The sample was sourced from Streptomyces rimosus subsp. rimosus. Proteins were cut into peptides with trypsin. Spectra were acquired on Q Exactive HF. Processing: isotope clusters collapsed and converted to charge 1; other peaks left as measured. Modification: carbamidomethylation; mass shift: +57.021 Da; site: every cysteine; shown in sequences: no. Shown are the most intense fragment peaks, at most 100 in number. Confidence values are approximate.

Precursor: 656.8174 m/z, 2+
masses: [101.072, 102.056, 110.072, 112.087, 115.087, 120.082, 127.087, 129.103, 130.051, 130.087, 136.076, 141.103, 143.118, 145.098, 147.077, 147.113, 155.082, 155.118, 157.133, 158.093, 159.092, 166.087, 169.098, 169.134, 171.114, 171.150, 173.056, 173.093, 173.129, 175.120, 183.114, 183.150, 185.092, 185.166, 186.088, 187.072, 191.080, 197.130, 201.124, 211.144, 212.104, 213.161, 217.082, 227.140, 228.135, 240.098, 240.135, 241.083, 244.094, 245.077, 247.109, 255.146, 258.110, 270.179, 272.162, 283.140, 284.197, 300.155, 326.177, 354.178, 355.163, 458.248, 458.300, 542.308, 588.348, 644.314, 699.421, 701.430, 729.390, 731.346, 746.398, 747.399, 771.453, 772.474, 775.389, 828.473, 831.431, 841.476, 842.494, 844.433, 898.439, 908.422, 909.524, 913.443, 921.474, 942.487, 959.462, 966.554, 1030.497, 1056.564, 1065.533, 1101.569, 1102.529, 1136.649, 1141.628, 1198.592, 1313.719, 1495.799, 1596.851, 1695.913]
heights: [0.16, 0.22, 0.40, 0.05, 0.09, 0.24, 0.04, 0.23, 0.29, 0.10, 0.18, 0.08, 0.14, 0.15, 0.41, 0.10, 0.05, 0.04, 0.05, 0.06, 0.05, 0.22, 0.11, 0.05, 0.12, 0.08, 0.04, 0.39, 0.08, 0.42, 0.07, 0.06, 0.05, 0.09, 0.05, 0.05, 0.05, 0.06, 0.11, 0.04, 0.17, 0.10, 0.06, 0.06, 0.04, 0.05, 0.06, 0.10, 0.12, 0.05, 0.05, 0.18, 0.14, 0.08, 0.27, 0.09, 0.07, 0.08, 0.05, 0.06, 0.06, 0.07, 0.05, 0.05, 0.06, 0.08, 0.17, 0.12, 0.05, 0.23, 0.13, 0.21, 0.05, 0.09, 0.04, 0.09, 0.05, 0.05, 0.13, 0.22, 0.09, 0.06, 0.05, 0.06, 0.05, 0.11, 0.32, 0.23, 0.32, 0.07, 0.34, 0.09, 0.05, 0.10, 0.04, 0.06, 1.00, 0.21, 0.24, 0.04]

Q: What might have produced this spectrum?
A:
1) GGPAADLSGEWPR 0.99

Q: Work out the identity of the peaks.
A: 175.120 y1+; 458.248 y3+; 644.314 y5+; 731.346 y6+; 844.433 y7+; 959.462 y8+; 1030.497 y9+; 1198.592 y11+; 212.104 b3+; 283.140 b4+; 354.178 b5+; 158.093 y1-NH3+; 255.146 y2-NH3+; 102.056 imm. E; 112.087 imm. R-NH3; 159.092 imm. W

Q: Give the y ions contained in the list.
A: y1, y3, y5, y6, y7, y8, y9 and y11.

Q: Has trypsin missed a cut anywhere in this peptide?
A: No missed cleavages.